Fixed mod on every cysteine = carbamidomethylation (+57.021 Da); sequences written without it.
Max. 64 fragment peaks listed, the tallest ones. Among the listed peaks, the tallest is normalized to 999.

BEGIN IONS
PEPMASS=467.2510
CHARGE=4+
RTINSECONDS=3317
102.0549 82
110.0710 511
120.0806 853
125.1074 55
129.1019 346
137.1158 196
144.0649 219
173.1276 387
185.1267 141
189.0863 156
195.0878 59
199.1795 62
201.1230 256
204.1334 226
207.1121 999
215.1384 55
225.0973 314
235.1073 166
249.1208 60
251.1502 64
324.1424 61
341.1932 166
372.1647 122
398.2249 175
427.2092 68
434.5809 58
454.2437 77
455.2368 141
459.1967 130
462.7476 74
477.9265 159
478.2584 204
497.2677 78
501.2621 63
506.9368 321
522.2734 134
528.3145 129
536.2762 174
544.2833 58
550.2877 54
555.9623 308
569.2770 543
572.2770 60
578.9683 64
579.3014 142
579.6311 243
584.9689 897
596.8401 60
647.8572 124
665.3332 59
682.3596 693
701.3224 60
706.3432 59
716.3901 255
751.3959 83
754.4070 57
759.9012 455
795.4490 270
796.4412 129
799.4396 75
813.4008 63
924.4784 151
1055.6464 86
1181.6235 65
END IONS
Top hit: LSFSHIEKEILNNHGK [almost certain, 99%]
Modifications: none; Elemental formula: C83H132N24O25; Precursor mass error: -2.5 ppm; Cleavages seen: 13 of 15; Protein match: Cyclic GMP-AMP synthase (CGAS, Q8N884); Observed mass: 1864.975 Da
Assigned peaks: 102.05 Imm-E | 110.07 Imm-H | 120.08 Imm-F | 129.10 y1-H2O | 173.13 a2 | 195.09 int HG | 201.12 b2 | 204.13 y2 | 207.11 int SF-CO | 225.10 int SH | 235.11 int SF | 251.15 int HI | 341.19 y3 | 372.16 int FSH | 398.22 y7++ | 455.24 y4 | 459.20 int SFSH | 462.75 y8++ | 477.93 y12+++ | 478.26 y12+++ isotope | 506.94 y13+++ | 536.28 b9++ | 544.28 a5 | 555.96 y14+++ | 569.28 y5 | 572.28 b5 | 584.97 y15+++ | 647.86 y11++ | 665.33 y6-NH3 | 682.36 y6 | 716.39 y12++ | 751.40 y13-NH3++ | 759.90 y13++ | 795.45 y7 | 924.48 y8 | 1181.62 y10

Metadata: Taxonomy: Homo sapiens. Sample details: extract: whole proteome; method: triplex SILAC (light/medium/heavy), basic reversed-phase fractionation, Q Exactive; silac mix: light lenalidomide 1 uM, medium lenalidomide 10 uM, heavy DMSO; fraction: 16. Enzymatic digestion was performed using trypsin. How were the ions fragmented? By HCD.